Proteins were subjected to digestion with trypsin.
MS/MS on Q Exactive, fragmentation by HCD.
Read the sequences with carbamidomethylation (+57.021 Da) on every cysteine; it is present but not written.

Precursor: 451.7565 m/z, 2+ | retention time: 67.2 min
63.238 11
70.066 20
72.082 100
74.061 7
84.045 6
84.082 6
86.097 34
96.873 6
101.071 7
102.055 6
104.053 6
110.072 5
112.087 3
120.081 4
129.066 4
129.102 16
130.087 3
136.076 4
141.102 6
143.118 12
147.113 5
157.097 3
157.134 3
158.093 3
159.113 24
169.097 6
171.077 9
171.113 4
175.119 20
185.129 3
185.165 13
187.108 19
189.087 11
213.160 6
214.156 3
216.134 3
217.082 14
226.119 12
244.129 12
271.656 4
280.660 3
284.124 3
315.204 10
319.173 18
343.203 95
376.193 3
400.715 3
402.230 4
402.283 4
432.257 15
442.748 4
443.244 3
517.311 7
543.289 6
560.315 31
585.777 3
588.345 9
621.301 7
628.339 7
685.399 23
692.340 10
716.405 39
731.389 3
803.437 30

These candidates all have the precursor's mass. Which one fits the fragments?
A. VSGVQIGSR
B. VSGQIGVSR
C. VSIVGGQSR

Option A, VSGVQIGSR.

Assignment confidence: almost certain, 99%
Fragment assignments: immonium V 72.082, y7 716.405, immonium L/I 86.097, y5 560.315, y8 803.437, a2 159.113, y1 175.119, b2 187.108, y3 319.173, internal-GV-CO 129.102, y4 432.257, internal-IG-CO 143.118, b3 244.129, b3-H2O 226.119, immonium Q 101.071, y5-NH3 543.289, b2-H2O 169.097, immonium Q-NH3 84.045, y5-H2O^2 271.656, prec-H2O^2 442.748, internal-IG 171.113, y1-NH3 158.093, a3 216.134, internal-GV 157.097, immonium R-NH3 112.087, prec-NH3^2 443.244, y5^2 280.660